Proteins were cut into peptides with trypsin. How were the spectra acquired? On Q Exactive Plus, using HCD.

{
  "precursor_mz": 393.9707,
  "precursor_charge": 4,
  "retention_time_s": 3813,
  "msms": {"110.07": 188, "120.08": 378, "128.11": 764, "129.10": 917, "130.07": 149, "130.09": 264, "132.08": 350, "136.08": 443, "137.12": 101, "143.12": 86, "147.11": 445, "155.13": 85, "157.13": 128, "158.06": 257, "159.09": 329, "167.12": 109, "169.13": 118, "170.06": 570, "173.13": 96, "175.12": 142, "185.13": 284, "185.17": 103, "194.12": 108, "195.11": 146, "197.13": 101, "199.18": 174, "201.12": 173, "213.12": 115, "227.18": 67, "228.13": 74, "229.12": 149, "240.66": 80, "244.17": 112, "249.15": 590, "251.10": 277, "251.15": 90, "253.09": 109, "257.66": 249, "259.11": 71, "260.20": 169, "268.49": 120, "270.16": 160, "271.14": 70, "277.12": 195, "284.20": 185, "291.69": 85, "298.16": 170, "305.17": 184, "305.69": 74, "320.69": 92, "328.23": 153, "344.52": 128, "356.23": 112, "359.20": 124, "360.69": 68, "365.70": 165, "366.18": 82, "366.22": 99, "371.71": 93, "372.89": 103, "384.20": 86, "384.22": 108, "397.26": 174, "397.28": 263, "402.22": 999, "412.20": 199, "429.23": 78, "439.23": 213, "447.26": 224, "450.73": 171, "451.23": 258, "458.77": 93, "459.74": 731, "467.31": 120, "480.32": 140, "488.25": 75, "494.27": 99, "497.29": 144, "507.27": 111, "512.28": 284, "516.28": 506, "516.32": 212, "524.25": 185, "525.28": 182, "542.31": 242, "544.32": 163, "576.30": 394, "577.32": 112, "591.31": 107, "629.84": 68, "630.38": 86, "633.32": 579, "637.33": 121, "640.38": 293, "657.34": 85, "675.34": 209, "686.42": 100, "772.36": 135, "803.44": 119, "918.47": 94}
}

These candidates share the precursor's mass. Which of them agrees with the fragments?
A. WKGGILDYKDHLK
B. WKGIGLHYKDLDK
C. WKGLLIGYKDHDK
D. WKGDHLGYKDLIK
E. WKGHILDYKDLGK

A, peptide WKGGILDYKDHLK.

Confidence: 0.99
Peaks accounted for: 110.07 is imm. H | 129.10 is y1-H2O | 130.09 is y1-NH3 | 136.08 is imm. Y | 147.11 is y1 | 159.09 is imm. W | 228.13 is int(GGI) | 260.20 is y2 | 268.49 is y6(3+) | 284.20 is int(GIL) | 298.16 is b2-NH3 | 320.69 is y5(2+) | 344.52 is y8(3+) | 356.23 is int(KGGI) | 366.18 is int(DHL) | 397.26 is y3 | 402.22 is y6(2+) | 412.20 is b4-NH3 | 429.23 is b4 | 450.73 is y7-H2O(2+) | 459.74 is y7(2+) | 494.27 is y4-H2O | 507.27 is y8-H2O(2+) | 512.28 is y4 | 516.28 is y8(2+) | 525.28 is b5-NH3 | 542.31 is b5 | 629.84 is y11(2+) | 640.38 is y5 | 657.34 is b11(2+) | 803.44 is y6 | 918.47 is y7